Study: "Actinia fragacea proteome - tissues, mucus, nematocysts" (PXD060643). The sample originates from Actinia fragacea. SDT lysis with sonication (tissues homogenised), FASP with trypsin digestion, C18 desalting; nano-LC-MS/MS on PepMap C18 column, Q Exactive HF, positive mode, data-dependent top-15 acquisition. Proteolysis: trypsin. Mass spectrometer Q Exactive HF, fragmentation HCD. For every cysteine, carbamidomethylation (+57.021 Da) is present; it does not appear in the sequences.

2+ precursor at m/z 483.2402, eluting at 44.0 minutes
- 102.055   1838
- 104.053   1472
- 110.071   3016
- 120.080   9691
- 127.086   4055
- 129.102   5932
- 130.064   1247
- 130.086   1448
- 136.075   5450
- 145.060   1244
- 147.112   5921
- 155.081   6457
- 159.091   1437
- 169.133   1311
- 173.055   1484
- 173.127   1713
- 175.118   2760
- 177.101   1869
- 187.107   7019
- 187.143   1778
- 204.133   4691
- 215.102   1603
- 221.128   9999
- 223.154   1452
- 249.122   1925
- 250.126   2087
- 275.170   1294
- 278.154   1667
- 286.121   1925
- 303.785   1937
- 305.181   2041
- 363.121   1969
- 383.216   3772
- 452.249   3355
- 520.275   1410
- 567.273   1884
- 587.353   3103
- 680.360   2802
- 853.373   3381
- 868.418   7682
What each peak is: imm M = 104.053, imm F = 120.080, a2 = 127.086, y1-H2O = 129.102, y1-NH3 = 130.086, y1 = 147.112, b2 = 155.081, y2-NH3 = 187.107, y2 = 204.133, int(FT-CO) = 221.128, int(FT) = 249.122, b3 = 286.121, y3 = 305.181, y4 = 452.249, y5 = 567.273, y6 = 680.360, y8 = 868.418
Potential peptides:
1) PGMIDFTGK, probability 99%
Modified residues: none; Calculated monoisotopic mass: 964.4688 Da; Matched intensity: 62%; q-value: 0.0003; Observed mass: 964.466 Da; Stretches of unproven order: none